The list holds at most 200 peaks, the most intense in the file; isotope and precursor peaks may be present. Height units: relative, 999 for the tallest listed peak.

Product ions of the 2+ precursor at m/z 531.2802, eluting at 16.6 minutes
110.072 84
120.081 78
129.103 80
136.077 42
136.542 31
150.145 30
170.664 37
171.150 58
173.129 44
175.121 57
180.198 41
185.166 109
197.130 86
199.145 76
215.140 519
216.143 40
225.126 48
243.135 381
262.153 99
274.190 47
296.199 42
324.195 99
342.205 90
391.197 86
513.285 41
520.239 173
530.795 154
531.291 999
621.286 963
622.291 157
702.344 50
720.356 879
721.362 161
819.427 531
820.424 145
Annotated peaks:
171.150: int. VV-CO
175.121: y(1)
199.145: int. VV
215.140: a(2)
216.143: a(2) iso1
225.126: b(2)-H2O
243.135: b(2)
262.153: y(2)
324.195: b(3)-H2O
342.205: b(3)
391.197: y(3)
520.239: y(4)
621.286: y(5)
622.291: y(5) iso1
702.344: y(6)-H2O
720.356: y(6)
721.362: y(6) iso1
819.427: y(7)
820.424: y(7) iso1
Leading candidate: ELVVTEESR (firm, 99%)
PTMs: none
Molecular formula: C44H76N12O18
Mass error: +5.5 ppm
Matched intensity: 70%

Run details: The sample under study is from Desulfofundulus sp. TPOSR. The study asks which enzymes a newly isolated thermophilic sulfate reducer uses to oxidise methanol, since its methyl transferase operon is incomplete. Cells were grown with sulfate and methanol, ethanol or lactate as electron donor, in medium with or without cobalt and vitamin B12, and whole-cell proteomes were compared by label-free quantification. Cell pellets sonicated in Tris-HCl, reduced (DTT), denatured (urea), alkylated (acrylamide), protein aggregation capture on magnetic beads, trypsin digestion, C8 cleanup; nanoLC C18 50 min gradient, Orbitrap Exploris 480 MS/MS, label-free quantification. Recorded for this sample: strain: TPOSR (DSM 110707); genome: GCF_011393055.1; material: cells; treatment: lactate (20 mM) as electron donor; time: mid-exponential phase. The proteins had been digested by trypsin. The peptide ions were fragmented by HCD; the mass spectrometer was Orbitrap Exploris 480.